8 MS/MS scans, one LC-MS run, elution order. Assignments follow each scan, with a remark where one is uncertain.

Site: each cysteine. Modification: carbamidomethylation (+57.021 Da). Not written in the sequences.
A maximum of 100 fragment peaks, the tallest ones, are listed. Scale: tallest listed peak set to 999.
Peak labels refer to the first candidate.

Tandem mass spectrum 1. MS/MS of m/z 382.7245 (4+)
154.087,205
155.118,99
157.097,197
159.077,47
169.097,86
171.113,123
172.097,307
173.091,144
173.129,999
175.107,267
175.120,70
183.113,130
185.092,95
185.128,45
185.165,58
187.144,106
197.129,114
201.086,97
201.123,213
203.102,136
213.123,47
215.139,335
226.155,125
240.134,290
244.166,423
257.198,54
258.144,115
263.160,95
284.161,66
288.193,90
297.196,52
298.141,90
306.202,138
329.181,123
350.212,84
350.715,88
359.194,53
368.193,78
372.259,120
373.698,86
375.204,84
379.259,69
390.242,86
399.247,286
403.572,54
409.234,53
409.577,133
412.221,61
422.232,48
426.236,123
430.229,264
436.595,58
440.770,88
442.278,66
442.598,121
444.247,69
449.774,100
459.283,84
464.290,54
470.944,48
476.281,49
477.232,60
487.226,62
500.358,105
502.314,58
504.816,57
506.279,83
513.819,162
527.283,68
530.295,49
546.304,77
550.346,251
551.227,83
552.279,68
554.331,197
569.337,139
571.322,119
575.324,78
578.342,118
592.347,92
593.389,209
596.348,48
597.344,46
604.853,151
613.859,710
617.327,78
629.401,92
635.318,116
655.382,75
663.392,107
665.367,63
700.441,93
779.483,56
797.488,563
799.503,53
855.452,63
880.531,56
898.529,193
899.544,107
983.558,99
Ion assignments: 244.166 -> y(2), 372.259 -> y(3), 500.358 -> y(4), 629.401 -> y(5), 700.441 -> y(6), 350.715 -> y(6)²⁺, 797.488 -> y(7), 399.247 -> y(7)²⁺, 898.529 -> y(8), 449.774 -> y(8)²⁺, 513.819 -> y(9)²⁺, 578.342 -> y(10)²⁺, 613.859 -> y(11)²⁺, 409.577 -> y(11)³⁺, 663.392 -> y(12)²⁺, 442.598 -> y(12)³⁺, 476.281 -> y(13)³⁺, 203.102 -> b(2), 226.155 -> y(2)-H2O, 306.202 -> y(5)-H2O²⁺, 779.483 -> y(7)-H2O, 390.242 -> y(7)-H2O²⁺, 880.531 -> y(8)-H2O, 440.770 -> y(8)-H2O²⁺, 504.816 -> y(9)-H2O²⁺, 569.337 -> y(10)-H2O²⁺, 604.853 -> y(11)-H2O²⁺, 185.092 -> b(2)-H2O, 284.161 -> b(3)-H2O, 175.107 -> a(2), 298.141 -> int. PAE, 329.181 -> int. AEK, 359.194 -> int. EKT, 426.236 -> int. PAEK, 430.229 -> int. AEKT, 554.331 -> int. PAEKK
Shortlist:
1. TTVAEKTPAEKKPK 0.99
Mods: none | Calculated monoisotopic mass: 1526.8668 Da | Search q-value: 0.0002 | Residues whose order the peaks leave open: P13-K14

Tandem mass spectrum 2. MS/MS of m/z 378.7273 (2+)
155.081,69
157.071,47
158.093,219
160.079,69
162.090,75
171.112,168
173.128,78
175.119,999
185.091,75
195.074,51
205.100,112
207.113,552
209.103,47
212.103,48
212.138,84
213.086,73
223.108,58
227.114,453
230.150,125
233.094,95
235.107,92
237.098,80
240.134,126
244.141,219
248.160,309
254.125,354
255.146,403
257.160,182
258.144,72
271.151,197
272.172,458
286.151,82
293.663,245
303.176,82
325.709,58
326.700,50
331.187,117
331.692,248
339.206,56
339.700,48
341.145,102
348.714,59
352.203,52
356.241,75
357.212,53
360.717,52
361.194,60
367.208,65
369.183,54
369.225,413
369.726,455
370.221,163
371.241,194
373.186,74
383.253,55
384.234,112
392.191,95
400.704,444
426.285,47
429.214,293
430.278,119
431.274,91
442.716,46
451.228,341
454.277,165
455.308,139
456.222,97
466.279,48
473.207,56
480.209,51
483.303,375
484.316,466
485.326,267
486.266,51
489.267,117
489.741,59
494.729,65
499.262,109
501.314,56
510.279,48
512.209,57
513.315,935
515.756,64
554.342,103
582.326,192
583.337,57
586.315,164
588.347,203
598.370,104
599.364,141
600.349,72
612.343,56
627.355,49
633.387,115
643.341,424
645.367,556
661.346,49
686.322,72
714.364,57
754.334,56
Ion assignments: 175.119 -> y(1), 303.176 -> y(3), 513.315 -> y(5), 257.160 -> y(5)²⁺, 600.349 -> y(6), 244.141 -> b(2), 454.277 -> b(4), 582.326 -> b(6), 158.093 -> y(1)-NH3, 286.151 -> y(3)-NH3, 227.114 -> b(2)-NH3, 426.285 -> a(4), 554.342 -> a(6), 369.726 -> prec-H2O²⁺, 370.221 -> prec-NH3²⁺
Shortlist:
1. RSLPAGR 0.55

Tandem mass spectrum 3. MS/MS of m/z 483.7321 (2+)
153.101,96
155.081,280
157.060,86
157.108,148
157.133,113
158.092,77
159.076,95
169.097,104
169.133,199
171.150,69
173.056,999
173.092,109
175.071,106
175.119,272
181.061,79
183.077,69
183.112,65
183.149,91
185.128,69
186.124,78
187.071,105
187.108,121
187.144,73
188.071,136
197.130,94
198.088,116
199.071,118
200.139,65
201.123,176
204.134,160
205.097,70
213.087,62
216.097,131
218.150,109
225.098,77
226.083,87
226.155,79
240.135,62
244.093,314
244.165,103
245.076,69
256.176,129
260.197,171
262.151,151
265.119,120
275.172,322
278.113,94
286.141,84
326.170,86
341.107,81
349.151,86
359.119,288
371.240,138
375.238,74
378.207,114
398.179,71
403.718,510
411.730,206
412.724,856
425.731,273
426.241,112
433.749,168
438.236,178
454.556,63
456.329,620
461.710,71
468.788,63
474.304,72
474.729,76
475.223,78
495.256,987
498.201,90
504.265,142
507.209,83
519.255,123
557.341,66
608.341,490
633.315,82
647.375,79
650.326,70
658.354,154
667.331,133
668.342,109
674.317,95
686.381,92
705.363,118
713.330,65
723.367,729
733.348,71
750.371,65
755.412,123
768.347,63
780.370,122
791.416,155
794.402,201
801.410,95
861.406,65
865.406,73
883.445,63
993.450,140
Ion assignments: 218.150 -> y(2), 275.172 -> y(3), 438.236 -> y(4), 495.256 -> y(5), 608.341 -> y(6), 723.367 -> y(7), 794.402 -> y(8), 173.056 -> b(2), 244.093 -> b(3), 359.119 -> b(4), 200.139 -> y(2)-H2O, 201.123 -> y(2)-NH3, 705.363 -> y(7)-H2O, 226.083 -> b(3)-H2O, 341.107 -> b(4)-H2O, 216.097 -> a(3), 474.729 -> prec-H2O²⁺, 278.113 -> int. GYG, 286.141 -> int. DIG, 349.151 -> int. GYGA
Shortlist:
1. DGADIGYGAK 0.99
Mods: none | Calculated monoisotopic mass: 965.4454 Da | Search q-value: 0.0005 | Residues whose order the peaks leave open: D1-G2, A9-K10

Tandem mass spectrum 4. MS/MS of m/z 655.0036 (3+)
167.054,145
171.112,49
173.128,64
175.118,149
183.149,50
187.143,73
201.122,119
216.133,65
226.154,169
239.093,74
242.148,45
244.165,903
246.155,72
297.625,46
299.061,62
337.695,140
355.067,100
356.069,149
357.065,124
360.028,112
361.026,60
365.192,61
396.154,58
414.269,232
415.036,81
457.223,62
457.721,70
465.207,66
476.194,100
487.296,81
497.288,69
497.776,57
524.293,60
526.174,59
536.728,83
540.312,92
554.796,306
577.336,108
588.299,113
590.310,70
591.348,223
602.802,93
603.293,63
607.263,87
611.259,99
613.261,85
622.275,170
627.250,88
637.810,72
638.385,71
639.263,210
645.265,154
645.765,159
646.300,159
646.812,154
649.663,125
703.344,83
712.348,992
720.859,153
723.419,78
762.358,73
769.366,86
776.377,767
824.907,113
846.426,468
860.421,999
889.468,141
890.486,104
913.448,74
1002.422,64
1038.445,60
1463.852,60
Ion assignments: 244.165 -> y(2), 540.312 -> y(5), 769.366 -> y(14)²⁺, 171.112 -> b(2), 723.419 -> b(7), 497.288 -> b(9)²⁺, 554.796 -> b(10)²⁺, 590.310 -> b(11)²⁺, 712.348 -> b(13)²⁺, 776.377 -> b(14)²⁺, 824.907 -> b(15)²⁺, 860.421 -> b(16)²⁺, 226.154 -> y(2)-H2O, 577.336 -> b(6)-NH3, 703.344 -> b(13)-H2O²⁺
Shortlist:
1. GLVRPAERNDAEDQPAPK 0.99
Mods: none | Calculated monoisotopic mass: 1961.9919 Da | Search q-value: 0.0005 | Residues whose order the peaks leave open: G1-L2, V3-R4, P5-E7, R8-N9, E12-D13, P17-K18

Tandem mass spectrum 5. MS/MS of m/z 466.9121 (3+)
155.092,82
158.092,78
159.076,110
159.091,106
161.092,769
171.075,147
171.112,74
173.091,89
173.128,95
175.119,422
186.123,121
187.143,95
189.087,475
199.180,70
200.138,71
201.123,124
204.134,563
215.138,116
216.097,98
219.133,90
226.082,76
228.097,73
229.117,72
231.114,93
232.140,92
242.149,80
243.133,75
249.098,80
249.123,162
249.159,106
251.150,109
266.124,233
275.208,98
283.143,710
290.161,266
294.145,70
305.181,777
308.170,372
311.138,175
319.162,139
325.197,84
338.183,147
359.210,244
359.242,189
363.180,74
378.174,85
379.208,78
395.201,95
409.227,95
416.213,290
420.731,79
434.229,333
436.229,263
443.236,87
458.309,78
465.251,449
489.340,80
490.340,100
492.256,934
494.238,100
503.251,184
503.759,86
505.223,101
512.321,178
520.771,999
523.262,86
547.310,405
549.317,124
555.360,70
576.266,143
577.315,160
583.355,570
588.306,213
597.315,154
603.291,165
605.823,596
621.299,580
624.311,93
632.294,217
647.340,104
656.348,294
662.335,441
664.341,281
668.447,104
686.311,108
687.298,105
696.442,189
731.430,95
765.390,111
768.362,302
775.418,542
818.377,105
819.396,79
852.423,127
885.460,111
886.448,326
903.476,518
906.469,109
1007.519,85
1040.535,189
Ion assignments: 204.134 -> y(2), 305.181 -> y(3), 547.310 -> y(5), 662.335 -> y(6), 775.418 -> y(7), 903.476 -> y(8), 1040.535 -> y(9), 520.771 -> y(9)²⁺, 577.315 -> y(10)²⁺, 605.823 -> y(11)²⁺, 656.348 -> y(12)²⁺, 189.087 -> b(2), 624.311 -> b(6), 852.423 -> b(8), 186.123 -> y(2)-H2O, 416.213 -> y(4)-H2O, 379.208 -> y(7)-H2O²⁺, 885.460 -> y(8)-H2O, 886.448 -> y(8)-NH3, 443.236 -> y(8)-H2O²⁺, 597.315 -> y(11)-NH3²⁺, 647.340 -> y(12)-H2O²⁺, 171.075 -> b(2)-H2O, 228.097 -> b(3)-H2O, 161.092 -> a(2), 159.076 -> int. TG, 171.112 -> int. GL, 201.123 -> int. LD-CO, 215.138 -> int. IE-CO, 229.117 -> int. LD, 242.149 -> int. QL, 243.133 -> int. IE, 251.150 -> int. LH, 266.124 -> int. HQ, 308.170 -> int. GLH, 436.229 -> int. GLHQ, 494.238 -> int. HQLD
Shortlist:
1. STGLHQLDIETGK 0.99
Mods: none | Calculated monoisotopic mass: 1397.7151 Da | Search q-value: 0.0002 | Residues whose order the peaks leave open: I9-E10, G12-K13
Probably mixed in: YFEPYGR (2+, m/z 466.22): 175.119 -> y(1), 232.140 -> y(2), 311.138 -> b(2), 395.201 -> y(3), 492.256 -> y(4), 621.299 -> y(5), 768.362 -> y(6)

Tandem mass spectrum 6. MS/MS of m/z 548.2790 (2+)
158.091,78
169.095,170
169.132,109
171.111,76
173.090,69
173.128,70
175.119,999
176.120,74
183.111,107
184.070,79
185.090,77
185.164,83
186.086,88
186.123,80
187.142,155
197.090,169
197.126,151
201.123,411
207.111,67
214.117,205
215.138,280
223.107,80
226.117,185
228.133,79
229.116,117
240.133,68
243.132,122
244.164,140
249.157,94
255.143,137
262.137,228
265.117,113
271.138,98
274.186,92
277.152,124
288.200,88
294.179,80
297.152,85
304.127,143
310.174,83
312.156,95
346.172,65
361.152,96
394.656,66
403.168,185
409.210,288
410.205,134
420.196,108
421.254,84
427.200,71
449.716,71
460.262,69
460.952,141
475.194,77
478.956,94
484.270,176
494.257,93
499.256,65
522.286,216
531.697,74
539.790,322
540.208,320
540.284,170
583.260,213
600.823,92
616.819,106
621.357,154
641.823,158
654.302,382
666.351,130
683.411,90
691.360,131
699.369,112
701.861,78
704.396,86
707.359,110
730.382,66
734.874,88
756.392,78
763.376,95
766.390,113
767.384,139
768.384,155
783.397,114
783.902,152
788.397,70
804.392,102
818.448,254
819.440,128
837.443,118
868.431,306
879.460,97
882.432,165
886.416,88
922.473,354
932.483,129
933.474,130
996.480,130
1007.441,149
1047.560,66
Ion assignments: 262.137 -> y(2), 409.210 -> y(3), 522.286 -> y(4), 621.357 -> y(5), 768.384 -> y(6), 882.432 -> y(7), 996.480 -> y(8), 214.117 -> b(2), 475.194 -> b(4), 704.396 -> y(6)-CH4SO, 932.483 -> y(8)-CH4SO, 197.090 -> b(2)-NH3, 186.123 -> a(2)
Shortlist:
1. VNNM[Oxidation]VLFDK 0.90
Mods: oxidation on M4 | Calculated monoisotopic mass: 1094.5430 Da | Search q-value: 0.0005 | Residues whose order the peaks leave open: D8-K9

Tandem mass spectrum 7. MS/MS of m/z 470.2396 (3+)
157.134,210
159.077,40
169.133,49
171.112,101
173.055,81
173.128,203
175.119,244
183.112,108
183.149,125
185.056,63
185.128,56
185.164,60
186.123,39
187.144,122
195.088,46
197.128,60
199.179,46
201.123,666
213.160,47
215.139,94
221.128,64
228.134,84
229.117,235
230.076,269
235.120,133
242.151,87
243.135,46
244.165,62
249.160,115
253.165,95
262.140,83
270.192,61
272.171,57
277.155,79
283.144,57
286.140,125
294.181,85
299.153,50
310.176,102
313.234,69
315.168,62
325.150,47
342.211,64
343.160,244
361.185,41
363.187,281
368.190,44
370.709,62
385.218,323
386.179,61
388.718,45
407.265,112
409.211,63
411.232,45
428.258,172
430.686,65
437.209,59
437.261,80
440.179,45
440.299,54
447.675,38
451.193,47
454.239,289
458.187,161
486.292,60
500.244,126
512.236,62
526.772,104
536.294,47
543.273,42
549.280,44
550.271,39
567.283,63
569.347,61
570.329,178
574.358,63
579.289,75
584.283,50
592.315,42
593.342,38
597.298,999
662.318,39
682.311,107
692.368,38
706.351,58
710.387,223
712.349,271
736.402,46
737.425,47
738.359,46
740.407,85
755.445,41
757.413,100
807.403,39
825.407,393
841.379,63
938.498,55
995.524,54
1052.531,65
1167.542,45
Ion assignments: 363.187 -> y(3), 500.244 -> y(4), 597.298 -> y(5), 299.153 -> y(5)²⁺, 710.387 -> y(6), 825.407 -> y(7), 938.498 -> y(8), 995.524 -> y(9), 1052.531 -> y(10), 526.772 -> y(10)²⁺, 1167.542 -> y(11), 584.283 -> y(11)²⁺, 242.151 -> b(3), 567.283 -> b(12)²⁺, 579.289 -> y(5)-H2O, 692.368 -> y(6)-H2O, 807.403 -> y(7)-H2O, 228.134 -> int. GGI, 230.076 -> int. DGG, 286.140 -> int. LDG, 343.160 -> int. LDGG, 451.193 -> int. PHSE
Shortlist:
1. GALDGGIDIPHSEK 0.50
2. GALDGGLDIPHSEK 0.50
The sequence fits with Ile and with Leu.

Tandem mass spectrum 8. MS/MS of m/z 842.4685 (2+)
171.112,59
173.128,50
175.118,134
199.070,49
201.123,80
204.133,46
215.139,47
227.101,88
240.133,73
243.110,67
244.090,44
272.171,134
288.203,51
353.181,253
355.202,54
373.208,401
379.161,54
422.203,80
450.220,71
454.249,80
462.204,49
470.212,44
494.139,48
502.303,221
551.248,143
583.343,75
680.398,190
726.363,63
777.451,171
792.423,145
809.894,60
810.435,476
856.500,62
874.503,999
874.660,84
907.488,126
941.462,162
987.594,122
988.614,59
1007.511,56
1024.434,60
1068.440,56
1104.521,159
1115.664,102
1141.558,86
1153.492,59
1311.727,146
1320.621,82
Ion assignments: 373.208 -> y(3), 583.343 -> y(5), 680.398 -> y(6), 777.451 -> y(7), 874.503 -> y(8), 987.594 -> y(9), 353.181 -> b(3), 810.435 -> b(7), 907.488 -> b(8), 454.249 -> b(8)²⁺, 1311.727 -> b(12), 355.202 -> y(3)-H2O, 856.500 -> y(8)-H2O, 422.203 -> b(4)-H2O, 551.248 -> b(5)-H2O, 792.423 -> b(7)-H2O, 227.101 -> int. PE, 502.303 -> int. PPPPL
Shortlist:
1. [Gln->pyro-Glu]-QLQSEKLPPPPLPEK 0.99
Mods: cyclisation to pyroglutamate on the N-terminus | Calculated monoisotopic mass: 1682.9243 Da | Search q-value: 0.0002 | Residues whose order the peaks leave open: Q1-Q3, S4-K6, P11-L12, P13-K15

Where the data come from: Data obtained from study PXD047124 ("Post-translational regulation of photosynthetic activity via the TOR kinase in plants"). In terms of species, the sample is from Nicotiana benthamiana. Recorded for this sample: material: leaf. The peptides result from digestion with trypsin. Instrument used: Q Exactive. Fragmentation used: HCD.